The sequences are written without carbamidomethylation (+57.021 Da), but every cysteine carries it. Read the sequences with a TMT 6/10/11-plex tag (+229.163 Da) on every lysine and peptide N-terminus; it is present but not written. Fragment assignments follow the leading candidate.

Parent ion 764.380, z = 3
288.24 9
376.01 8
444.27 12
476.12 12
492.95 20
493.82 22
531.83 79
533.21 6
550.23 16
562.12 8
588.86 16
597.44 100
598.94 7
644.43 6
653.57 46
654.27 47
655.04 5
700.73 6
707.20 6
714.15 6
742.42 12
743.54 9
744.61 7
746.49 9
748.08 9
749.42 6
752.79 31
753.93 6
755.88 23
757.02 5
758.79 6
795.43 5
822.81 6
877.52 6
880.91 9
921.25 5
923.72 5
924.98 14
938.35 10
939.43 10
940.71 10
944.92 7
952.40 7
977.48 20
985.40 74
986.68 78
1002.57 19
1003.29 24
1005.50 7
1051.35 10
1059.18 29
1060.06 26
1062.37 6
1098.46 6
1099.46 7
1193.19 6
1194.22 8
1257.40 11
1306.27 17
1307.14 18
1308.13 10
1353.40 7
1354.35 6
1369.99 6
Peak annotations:
y2+	288.24
y4+	444.27
b8++	531.83
y10++	550.23
b9++	597.44
b10++	654.27
y7-NH3+	742.42
b5+	748.08
b6+	877.52
b14++	880.91
y9+	985.40
b17++	1002.57
b7+	1005.50
b18++	1059.18
b8+	1062.37
y10+	1098.46
b10+	1306.27
Best match: SCAAEEQGMLPEDLSGVIR (prob. 99%)
Explained intensity: 44%
Bond coverage: 10 of 18
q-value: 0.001
Protein match: Guanine nucleotide-binding protein G(i) subunit alpha-2 (Gnai2, P08752)
Protein's organism: Mus musculus
Termini: one end was not made by the enzyme
Order not shown by the fragments: S1-E5, P11-L14, G16-V17

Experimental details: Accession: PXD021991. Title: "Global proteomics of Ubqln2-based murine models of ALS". Species in the dataset: Homo sapiens and Mus musculus. Recorded for this sample: material: hippocampus; tmt channels: Ubqln2 knockout and wild type littermates mixed; method: TMT10-plex SPS-MS3, Orbitrap Fusion; fraction: 8. Proteins were proteolysed with trypsin. The data were collected using CID fragmentation. Fragments were measured at unit resolution, so match them within 0.5 m/z.